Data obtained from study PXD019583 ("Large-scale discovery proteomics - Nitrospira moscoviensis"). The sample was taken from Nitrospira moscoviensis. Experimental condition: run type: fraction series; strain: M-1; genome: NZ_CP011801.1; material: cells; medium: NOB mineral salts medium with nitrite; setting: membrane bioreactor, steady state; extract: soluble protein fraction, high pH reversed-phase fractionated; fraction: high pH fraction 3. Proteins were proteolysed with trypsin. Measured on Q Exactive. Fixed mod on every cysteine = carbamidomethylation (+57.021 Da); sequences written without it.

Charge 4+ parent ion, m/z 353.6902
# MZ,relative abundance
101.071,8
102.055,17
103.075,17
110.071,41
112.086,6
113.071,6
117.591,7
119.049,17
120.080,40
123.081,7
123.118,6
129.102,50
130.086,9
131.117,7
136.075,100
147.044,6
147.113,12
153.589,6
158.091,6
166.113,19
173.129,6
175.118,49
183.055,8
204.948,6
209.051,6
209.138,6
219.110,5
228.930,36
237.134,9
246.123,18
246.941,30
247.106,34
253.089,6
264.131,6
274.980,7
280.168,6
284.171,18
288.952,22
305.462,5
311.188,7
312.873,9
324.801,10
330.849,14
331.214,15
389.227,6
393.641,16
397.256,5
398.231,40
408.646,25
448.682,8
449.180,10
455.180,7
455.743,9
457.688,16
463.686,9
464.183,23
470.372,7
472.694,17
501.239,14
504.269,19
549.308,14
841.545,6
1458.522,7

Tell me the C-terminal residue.
Arginine, R.

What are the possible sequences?
IQYPDHVLDRR
Posterior probability: 99%

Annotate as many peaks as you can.
101.07 is Imm-Q; 110.07 is Imm-H; 112.09 is Imm-R-NH3; 136.08 is Imm-Y; 158.09 is y1-NH3; 166.11 is y2^2; 175.12 is y1; 280.17 is y4^2; 331.21 is y2; 389.23 is y6-H2O^2; 398.23 is y6^2; 455.74 is y7^2; 504.27 is y8^2

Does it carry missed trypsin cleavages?
Yes, 1: after R10.

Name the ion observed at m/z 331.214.
The ion y2 accounts for m/z 331.214: the last 2 residues (RR), charge 1+.

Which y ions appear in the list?
y1, y2, y4, y6, y7 and y8.

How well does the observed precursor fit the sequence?
The theoretical value, m/z 353.6915, yields a relative error of -3.6 ppm.